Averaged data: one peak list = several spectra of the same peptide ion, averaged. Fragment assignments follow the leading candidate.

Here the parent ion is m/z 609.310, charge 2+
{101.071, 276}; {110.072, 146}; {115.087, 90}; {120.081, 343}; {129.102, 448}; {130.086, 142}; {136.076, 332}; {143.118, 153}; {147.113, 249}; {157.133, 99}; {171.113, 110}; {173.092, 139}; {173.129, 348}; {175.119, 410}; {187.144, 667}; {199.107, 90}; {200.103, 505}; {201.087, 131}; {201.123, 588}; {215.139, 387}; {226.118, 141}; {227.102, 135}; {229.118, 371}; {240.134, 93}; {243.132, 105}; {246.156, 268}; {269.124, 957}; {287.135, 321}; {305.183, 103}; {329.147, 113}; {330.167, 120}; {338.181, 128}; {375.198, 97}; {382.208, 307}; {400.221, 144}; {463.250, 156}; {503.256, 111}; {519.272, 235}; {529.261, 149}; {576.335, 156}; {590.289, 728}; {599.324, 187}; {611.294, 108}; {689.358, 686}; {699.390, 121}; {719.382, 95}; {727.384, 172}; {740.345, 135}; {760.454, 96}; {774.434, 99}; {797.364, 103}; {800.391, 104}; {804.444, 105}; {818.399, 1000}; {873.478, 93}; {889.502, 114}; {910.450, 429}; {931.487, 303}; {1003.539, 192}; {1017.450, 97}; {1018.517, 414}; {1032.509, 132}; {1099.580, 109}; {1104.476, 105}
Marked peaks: y1+ at 175.119, y2+ at 246.156, y3+ at 375.198, y4+ at 503.256, y5+ at 590.289, y6+ at 689.358, y7+ at 818.399, y8+ at 931.487, y9+ at 1018.517, b2+ at 200.103, b3+ at 287.135, b4+ at 400.221, b5+ at 529.261, y7-H2O+ at 800.391, y10-H2O+ at 1099.580, b3-H2O+ at 269.124, b4-H2O+ at 382.208, int EA-CO at 173.092, int SL-CO at 173.129, int EA at 201.087, int SL at 201.123, int LE-CO at 215.139, int EV at 229.118, int LE at 243.132, int QEA at 329.147, int SLE at 330.167, imm. Q at 101.071
Peptide matches:
* (carb)-GVSLEVSQEAR	99%
Modifications: carbamylation on the N-terminus; Elemental formula: C49H84N16O20; Species: Escherichia coli; Stretches of unproven order: G1-V2

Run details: Sampled organism(s): Escherichia coli. Fragmentation | HCD.